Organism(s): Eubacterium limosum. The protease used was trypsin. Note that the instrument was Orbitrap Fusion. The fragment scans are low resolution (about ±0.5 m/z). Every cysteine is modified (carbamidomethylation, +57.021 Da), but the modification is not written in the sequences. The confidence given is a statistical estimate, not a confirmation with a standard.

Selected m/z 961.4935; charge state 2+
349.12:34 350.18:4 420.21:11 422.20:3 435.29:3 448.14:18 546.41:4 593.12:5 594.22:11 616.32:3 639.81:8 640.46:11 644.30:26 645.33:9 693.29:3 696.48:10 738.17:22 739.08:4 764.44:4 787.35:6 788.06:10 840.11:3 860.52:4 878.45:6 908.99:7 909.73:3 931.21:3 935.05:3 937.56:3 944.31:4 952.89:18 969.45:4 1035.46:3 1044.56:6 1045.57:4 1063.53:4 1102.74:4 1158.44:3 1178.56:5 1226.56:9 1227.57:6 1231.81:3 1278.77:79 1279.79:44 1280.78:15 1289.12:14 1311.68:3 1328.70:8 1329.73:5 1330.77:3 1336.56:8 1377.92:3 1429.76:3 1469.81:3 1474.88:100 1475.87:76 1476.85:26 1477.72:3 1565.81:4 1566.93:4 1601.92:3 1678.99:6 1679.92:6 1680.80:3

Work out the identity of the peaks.
696.48: y6
937.56: y8
1278.77: y11
639.81: y11^2+
1377.92: y12
1474.88: y13
738.17: y13^2+
349.12: b3
448.14: b4
644.30: b6
1226.56: b11
1565.81: b14
420.21: a4
616.32: a6
350.18: b3 isotope
645.33: b6 isotope
1227.57: b11 isotope
1279.79: y11 isotope
1475.87: y13 isotope
1566.93: b14 isotope

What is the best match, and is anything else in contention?
CGMVPVPEDQLPLELPK (very strong, 99%)

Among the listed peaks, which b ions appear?
b3, b4, b6, b11 and b14.

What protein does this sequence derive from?
Leucine--tRNA ligase (leuS, A0ABT5UUW2), residues 440 to 456.

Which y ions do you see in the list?
y6, y8, y11, y12 and y13.